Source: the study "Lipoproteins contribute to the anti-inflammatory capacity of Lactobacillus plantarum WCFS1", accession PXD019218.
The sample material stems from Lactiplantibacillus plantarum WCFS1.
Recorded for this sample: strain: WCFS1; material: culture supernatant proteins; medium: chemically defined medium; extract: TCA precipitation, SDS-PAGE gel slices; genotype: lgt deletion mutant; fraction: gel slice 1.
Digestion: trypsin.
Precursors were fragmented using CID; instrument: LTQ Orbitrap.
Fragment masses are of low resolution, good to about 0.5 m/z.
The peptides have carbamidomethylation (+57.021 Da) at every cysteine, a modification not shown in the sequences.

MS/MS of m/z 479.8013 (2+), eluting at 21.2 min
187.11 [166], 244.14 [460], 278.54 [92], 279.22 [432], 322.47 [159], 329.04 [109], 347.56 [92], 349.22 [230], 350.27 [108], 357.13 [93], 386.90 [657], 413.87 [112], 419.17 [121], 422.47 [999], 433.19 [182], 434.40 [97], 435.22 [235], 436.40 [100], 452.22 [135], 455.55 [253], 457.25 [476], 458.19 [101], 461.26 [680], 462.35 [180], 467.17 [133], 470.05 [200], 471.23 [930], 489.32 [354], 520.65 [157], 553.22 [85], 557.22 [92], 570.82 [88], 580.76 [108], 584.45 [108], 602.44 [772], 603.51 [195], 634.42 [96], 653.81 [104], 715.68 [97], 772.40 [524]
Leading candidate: DAGLITLKK, probability 0.99
Mods: none | Chemical formula: C43H79N11O13 | Monoisotopic mass: 957.5859 Da | Mass error: +2.3 ppm | Intensity explained: 44% | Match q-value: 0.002 | From protein: Lipoprotein (lp_2350, F9UQQ2) | Organism: Lactiplantibacillus plantarum | Residues the ladder does not order: T6-K9
What each peak is:
489.32 y_4
602.44 y_5
772.40 y_7
386.90 y_7++
422.47 y_8++
187.11 b_2
244.14 b_3
357.13 b_4
584.45 y_5-H2O
452.22 b_5-H2O
553.22 b_6-H2O
603.51 y_5 iso1